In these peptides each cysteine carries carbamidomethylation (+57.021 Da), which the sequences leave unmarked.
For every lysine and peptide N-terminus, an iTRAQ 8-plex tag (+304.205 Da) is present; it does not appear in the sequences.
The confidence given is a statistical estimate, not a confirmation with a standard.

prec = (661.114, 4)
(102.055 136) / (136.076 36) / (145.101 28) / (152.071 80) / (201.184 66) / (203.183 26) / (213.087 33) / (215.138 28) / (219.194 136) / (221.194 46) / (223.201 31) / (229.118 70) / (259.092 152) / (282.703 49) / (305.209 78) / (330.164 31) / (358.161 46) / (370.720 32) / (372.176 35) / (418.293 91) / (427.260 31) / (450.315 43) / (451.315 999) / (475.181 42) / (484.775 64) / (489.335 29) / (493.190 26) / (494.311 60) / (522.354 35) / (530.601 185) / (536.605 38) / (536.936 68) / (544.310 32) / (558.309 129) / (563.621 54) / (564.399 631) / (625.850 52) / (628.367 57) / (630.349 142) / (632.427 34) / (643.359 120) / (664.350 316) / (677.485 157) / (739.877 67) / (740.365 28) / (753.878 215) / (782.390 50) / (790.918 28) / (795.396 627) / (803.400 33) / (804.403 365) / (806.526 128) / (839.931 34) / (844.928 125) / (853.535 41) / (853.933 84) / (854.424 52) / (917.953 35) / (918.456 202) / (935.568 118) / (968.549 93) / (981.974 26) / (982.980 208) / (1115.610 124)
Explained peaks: 102.055 is imm E; 136.076 is imm Y; 229.118 is int ID; 259.092 is int EE; 282.703 is y2^2; 305.209 is tag ion; 330.164 is int TVE; 358.161 is int VEE; 370.720 is b4^2; 372.176 is int EEL; 418.293 is b1; 427.260 is b5^2; 451.315 is y1; 484.775 is b6^2; 489.335 is b2; 493.190 is int P[Oxidation]DYT; 558.309 is b7^2; 564.399 is y2; 677.485 is y3; 753.878 is b10^2; 795.396 is b11-H2O^2; 804.403 is b11^2; 806.526 is y4; 844.928 is b12-H2O^2; 853.933 is b12^2; 918.456 is b13^2; 935.568 is y5; 968.549 is b6; 982.980 is b14^2; 1115.610 is b7
Match: IANHIDFP[Oxidation]DYTVEELLK - 55%; or other - 45%
Neutral mass: 2640.427 Da

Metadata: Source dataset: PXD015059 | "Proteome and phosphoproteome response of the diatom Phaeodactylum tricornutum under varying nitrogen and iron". The sample analysed here came from Phaeodactylum tricornutum. Conditions of this sample: material: cells. Digestion protease: trypsin. Which instrument? LTQ Orbitrap Velos.